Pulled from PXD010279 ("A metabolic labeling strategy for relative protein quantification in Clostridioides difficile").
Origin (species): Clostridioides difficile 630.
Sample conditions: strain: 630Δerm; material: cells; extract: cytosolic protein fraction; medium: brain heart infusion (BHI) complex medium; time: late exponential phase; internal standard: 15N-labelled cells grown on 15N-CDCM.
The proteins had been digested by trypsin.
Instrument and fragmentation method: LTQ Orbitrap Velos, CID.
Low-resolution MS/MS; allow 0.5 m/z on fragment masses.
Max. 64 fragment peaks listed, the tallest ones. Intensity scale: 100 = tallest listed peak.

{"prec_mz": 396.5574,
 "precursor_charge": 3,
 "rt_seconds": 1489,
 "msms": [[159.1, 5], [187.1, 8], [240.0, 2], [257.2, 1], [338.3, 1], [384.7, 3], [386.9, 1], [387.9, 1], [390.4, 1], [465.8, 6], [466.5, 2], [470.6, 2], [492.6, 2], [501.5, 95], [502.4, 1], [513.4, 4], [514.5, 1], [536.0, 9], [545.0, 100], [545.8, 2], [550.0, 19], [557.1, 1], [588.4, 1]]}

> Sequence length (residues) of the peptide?
11 residues long.

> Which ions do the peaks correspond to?
mz,ion
513.4,y4
465.8,y8^2+
501.5,y9^2+
545.0,y10^2+
187.1,b2
492.6,y9-H2O^2+
536.0,y10-H2O^2+
159.1,a2
514.5,y4 13C

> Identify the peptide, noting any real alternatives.
1) VSAMQASPIRK (secure)

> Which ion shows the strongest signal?
At m/z 545.0: y10^2+, corresponding to the last 10 residues (SAMQASPIRK), charge 2+.

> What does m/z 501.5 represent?
The m/z 501.5 peak is y9^2+, meaning the last 9 residues (AMQASPIRK), charge 2+.

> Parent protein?
Aminotransferase (aspB, Q18BK6), residues 7 to 17.